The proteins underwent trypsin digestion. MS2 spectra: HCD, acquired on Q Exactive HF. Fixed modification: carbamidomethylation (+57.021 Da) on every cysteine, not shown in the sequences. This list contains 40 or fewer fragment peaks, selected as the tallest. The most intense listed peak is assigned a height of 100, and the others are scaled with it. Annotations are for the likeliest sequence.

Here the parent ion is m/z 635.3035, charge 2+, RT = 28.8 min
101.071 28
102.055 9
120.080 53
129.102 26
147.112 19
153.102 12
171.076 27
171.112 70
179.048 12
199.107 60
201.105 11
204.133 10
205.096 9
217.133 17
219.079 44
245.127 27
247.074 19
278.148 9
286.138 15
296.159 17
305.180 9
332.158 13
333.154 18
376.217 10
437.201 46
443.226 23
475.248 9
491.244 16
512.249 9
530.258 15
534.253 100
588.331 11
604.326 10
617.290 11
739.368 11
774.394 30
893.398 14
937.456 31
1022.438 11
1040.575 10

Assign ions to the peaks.
m/z 147.112: y1 +K
m/z 475.248: y4 +QEA
m/z 588.331: y5 +I
m/z 774.394: y7 +GE
m/z 937.456: y8 +Y
m/z 205.096: b2 +FG
m/z 333.154: b3 +Q
m/z 129.102: y1-H2O
m/z 101.071: Q immonium
m/z 102.055: E immonium
m/z 120.080: F immonium

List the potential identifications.
FGQYGEIQEAK (0.99)

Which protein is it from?
Heterogeneous nuclear ribonucleoprotein A1-like (LOC116292888, A0A6P8HM69, Actinia tenebrosa), residues 365 to 375.

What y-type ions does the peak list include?
y1, y4, y5, y7 and y8.

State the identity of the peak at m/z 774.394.
m/z 774.394 is labelled y7, which refers to the last 7 residues (GEIQEAK), charge 1+.